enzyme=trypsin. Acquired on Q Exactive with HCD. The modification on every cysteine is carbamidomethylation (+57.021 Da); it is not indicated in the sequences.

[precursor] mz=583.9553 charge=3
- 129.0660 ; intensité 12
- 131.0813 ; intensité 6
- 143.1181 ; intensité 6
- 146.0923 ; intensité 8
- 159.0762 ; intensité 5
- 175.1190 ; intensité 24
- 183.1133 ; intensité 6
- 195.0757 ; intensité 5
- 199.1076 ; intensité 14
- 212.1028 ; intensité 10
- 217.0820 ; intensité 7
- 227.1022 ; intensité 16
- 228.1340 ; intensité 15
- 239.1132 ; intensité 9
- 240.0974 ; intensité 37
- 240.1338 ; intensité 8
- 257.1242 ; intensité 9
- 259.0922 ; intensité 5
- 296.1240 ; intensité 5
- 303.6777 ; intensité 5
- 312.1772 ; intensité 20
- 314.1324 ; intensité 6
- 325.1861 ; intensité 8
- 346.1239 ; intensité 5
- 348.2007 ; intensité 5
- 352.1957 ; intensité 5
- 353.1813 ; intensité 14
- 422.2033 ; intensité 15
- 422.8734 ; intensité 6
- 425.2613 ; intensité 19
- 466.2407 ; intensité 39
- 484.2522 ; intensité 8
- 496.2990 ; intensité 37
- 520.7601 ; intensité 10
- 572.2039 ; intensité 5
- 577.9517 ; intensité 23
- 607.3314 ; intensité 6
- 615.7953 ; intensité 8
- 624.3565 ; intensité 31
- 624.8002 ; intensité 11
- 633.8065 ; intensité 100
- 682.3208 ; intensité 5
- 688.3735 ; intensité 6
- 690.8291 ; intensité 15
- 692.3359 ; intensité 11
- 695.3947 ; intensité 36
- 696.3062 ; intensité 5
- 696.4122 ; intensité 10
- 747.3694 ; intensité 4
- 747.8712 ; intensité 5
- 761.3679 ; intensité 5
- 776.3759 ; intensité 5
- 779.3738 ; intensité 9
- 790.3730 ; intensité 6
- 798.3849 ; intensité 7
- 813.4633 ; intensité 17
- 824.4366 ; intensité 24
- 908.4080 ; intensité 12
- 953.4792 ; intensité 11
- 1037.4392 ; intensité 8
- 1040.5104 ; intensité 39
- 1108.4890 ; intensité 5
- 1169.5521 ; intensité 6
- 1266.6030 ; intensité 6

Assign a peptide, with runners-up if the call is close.
QQLNPESEEAQALHR
Assignment confidence: near certain, 99%

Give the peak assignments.
y_1+ +R 175.1190
y_2+ +H 312.1772
y_3+ +L 425.2613
y_4+ +A 496.2990
y_5+ +Q 624.3565
y_6+ +A 695.3947
y_6++ 348.2007
y_7+ +E 824.4366
y_8+ +E 953.4792
y_9+ +S 1040.5104
y_9++ 520.7601
y_10+ +E 1169.5521
y_11+ +P 1266.6030
y_11++ 633.8065
y_12++ +N 690.8291
y_13++ +L 747.3694
b_2+ +QQ 257.1242
b_4+ +LN 484.2522
y_5-NH3+ 607.3314
y_11-H2O++ 624.8002
y_12-NH3++ 682.3208
b_2-H2O+ 239.1132
b_2-NH3+ 240.0974
b_3-H2O+ 352.1957
b_3-NH3+ 353.1813
b_4-H2O+ 466.2407
b_6-H2O+ 692.3359
b_7-H2O+ 779.3738
b_8-H2O+ 908.4080
b_10-H2O+ 1108.4890
precursor-H2O+++ 577.9517
int. PE-CO 199.1076
int. NP 212.1028
int. ES 217.0820
int. PE 227.1022
int. LN 228.1340
int. EE 259.0922
int. PES-H2O 296.1240
int. PES 314.1324
int. LNP 325.1861
int. ESE 346.1239
y_13++ isotope 747.8712

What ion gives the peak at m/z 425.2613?
It is y_3+ at m/z 425.2613: the last 3 residues (LHR), charge 1+.

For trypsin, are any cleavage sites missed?
Count: 0.

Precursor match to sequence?
The calculated value is m/z 583.9553, and the resulting error is -0.1 ppm.